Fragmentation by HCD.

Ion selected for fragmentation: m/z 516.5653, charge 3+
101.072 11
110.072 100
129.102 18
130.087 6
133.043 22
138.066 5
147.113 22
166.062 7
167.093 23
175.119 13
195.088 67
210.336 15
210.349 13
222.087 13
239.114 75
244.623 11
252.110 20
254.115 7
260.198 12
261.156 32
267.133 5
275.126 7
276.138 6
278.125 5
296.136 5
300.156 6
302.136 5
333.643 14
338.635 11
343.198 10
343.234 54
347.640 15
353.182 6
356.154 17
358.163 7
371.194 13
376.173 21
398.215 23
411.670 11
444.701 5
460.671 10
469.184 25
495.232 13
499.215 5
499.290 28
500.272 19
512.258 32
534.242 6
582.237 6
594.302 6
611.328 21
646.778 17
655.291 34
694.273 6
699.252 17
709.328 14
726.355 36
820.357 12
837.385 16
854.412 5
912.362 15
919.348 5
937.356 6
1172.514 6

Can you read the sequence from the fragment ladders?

The precursor ion at m/z 516.5653 carries charge 3+, so its neutral mass is 1546.674 Da.

From the C-terminus, the y series, with water plus one proton (19.018) as its origin:
y1 147.113: +128.095 = K
y2 261.156: +114.043 = N
y3 398.215: +137.059 = H
y4 512.258: +114.043 = N
y5 611.328: +99.070 = V
y6 726.355: +115.027 = D
y7 854.412: +128.057 = Q
y? 1172.514: +318.102 = a gap that this step does not resolve
The last y ion falls 375.17 short of MH+, which corresponds to a gap that this step does not resolve

b-ion series, N-terminus onward, starting at 1.007 (a proton):
b2 239.114: +238.107 = a mass that would fit H + T
b3 376.173: +137.059 = H
b5 534.242: +158.069 = a mass that would fit A + S, or G + T
b6 694.273: +160.031 = C(+57.02)
b8 937.356: +243.083 = a mass that would fit D + Q, or E + N, or G + W

So far the sequence reads [238.107]H[158.069]C[Carbamidomethyl]QDVNHNK, with masses in place of the unread parts.

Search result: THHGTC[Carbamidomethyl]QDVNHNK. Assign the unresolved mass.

The gap of 238.107 is TH, calculated 238.107.
The gap of 158.069 is GT, calculated 158.069.
Peptide mass: 1546.670 Da (calculated).

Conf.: near certain
Annotation: 101.072 [Imm-Q] | 110.072 [Imm-H] | 129.102 [y1-H2O] | 130.087 [y1-NH3] | 133.043 [Imm-C(cam)] | 147.113 [y1] | 167.093 [int HG-CO] | 195.088 [int HG] | 239.114 [b2] | 252.110 [int NH] | 261.156 [y2] | 275.126 [int HH] | 278.125 [int HGT-H2O] | 296.136 [int HGT] | 338.635 [b6-H2O 2+] | 347.640 [b6 2+] | 358.163 [b3-H2O] | 376.173 [b3] | 398.215 [y3] | 411.670 [b7 2+] | 460.671 [b8-NH3 2+] | 469.184 [b8 2+] | 495.232 [y4-NH3] | 499.215 [y8-NH3 2+] | 512.258 [y4] | 534.242 [b5] | 594.302 [y5-NH3] | 611.328 [y5] | 646.778 [y11-NH3 2+] | 655.291 [y11 2+] | 694.273 [b6] | 709.328 [y6-NH3] | 726.355 [y6] | 837.385 [y7-NH3] | 854.412 [y7] | 919.348 [b8-H2O] | 937.356 [b8] | 1172.514 [y10]